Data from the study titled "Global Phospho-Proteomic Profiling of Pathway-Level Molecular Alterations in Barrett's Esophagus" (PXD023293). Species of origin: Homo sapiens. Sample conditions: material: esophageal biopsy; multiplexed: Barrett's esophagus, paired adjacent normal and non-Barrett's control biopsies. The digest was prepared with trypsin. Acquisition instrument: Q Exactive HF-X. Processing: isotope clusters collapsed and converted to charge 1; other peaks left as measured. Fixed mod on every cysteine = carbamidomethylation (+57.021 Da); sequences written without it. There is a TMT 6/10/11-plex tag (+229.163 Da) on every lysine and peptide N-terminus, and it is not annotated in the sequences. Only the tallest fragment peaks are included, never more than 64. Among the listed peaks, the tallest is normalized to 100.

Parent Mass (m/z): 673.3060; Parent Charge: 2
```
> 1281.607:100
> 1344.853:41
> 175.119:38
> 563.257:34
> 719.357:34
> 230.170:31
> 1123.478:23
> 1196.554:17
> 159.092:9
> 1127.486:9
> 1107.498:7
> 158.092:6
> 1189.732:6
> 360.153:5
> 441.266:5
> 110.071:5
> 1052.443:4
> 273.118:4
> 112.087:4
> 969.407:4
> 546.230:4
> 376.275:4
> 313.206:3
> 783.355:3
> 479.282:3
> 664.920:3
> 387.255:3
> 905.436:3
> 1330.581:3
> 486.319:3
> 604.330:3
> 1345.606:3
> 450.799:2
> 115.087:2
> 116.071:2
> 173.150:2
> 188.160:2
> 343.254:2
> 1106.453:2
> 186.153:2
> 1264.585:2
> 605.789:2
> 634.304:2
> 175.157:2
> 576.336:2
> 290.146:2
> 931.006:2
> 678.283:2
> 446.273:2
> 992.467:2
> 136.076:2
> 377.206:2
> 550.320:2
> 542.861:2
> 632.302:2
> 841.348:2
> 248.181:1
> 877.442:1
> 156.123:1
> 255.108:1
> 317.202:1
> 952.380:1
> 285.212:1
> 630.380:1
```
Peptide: M[+15.9949]QYDWSDR (confident)
PTMs: oxidation on M1 | Theoretical neutral mass: 1344.5971 Da | Cleavages seen: 6 of 7 | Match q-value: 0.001 | Protein: Periplakin (PPL, O60437) | Neutral mass: 1344.597 Da
Labelled peaks: 175.119 [y1]; 563.257 [y4]; 719.357 [b4-CH4SO]; 230.170 [cleaved tag]; 159.092 [imm W]; 1107.498 [b7-CH4SO]; 158.092 [y1-NH3]; 360.153 [y3-NH3]; 441.266 [b2-CH4SO]; 273.118 [y2-NH3]; 112.087 [imm R-NH3]; 969.407 [y7]; 546.230 [y4-NH3]; 783.355 [b4]; 905.436 [b5-CH4SO]; 604.330 [b3-CH4SO]; 1345.606 [prec]; 290.146 [y2]; 678.283 [y5]; 992.467 [b6-CH4SO]; 136.076 [imm Y]; 377.206 [b1]; 841.348 [y6]; 952.380 [y7-NH3]